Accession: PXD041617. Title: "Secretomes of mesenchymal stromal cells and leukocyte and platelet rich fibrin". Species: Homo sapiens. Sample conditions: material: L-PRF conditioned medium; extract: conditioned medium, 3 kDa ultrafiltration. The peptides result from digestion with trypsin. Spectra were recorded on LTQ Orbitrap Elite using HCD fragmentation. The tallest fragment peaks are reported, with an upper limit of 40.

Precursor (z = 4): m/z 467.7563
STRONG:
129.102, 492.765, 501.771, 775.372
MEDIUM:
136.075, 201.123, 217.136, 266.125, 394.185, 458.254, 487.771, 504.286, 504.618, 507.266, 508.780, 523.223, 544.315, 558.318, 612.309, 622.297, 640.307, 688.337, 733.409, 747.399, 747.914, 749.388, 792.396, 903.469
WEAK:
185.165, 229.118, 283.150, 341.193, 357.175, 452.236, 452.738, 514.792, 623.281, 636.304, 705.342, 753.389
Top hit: SPRPSSYKVILGAHQEV
Est. probability: 0.90
Calculated mass: 1866.9952 Da
Precursor mass error: +0.5 ppm
Explained intensity: 53%
Backbone bonds with an ion: 7 of 16
Source protein: Plasminogen (PLG, P00747)
Protein positions: 627-643
Species: Homo sapiens
Measured neutral mass: 1866.996 Da
Peptide ends: one end was not made by the enzyme
Peak annotations: b9^2 501.771, b7 775.372, b9-18^2 492.765, b10^2 558.318, int. HQ 266.125, b8 903.469, y6 640.307, int. GAHQ 394.185, Imm-Y 136.075, int. PRPSSY 688.337, b5-18 507.266, b6 612.309, y6-18 622.297, y7 753.389, b8^2 iso1 452.738, b8^2 452.236, y2-18 229.118, y3-18 357.175, b3 341.193, y6-17 623.281